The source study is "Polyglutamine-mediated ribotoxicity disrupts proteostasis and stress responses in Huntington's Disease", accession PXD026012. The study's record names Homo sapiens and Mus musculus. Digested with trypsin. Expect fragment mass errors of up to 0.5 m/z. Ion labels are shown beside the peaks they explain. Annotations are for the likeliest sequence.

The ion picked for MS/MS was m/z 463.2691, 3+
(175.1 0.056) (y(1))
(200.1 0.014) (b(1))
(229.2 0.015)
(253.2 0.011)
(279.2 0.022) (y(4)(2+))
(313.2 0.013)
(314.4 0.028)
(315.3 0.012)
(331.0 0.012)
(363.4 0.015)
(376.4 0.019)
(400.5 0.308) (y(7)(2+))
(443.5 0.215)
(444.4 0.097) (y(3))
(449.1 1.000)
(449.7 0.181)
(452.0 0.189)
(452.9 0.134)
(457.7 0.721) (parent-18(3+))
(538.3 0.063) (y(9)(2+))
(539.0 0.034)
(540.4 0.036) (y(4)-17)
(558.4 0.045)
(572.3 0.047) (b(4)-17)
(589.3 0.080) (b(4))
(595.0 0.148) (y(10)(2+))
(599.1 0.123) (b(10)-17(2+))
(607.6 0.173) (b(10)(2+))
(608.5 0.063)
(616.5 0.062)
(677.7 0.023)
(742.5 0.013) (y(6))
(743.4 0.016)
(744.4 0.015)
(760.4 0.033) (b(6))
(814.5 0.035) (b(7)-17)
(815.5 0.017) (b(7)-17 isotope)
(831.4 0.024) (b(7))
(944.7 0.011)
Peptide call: (+43.01)-RLFEGNALLRR (85%); else none of these (15%)
PTMs: carbamylation on the N-terminus | Elemental formula: C60H102N22O16 | Calculated monoisotopic mass: 1386.7844 Da | Precursor error: +0.8 ppm | Intensity explained: 49% | Cleavages seen: 8 of 10 | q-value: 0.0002 | Residues whose order the peaks leave open: F3-E4, L9-R10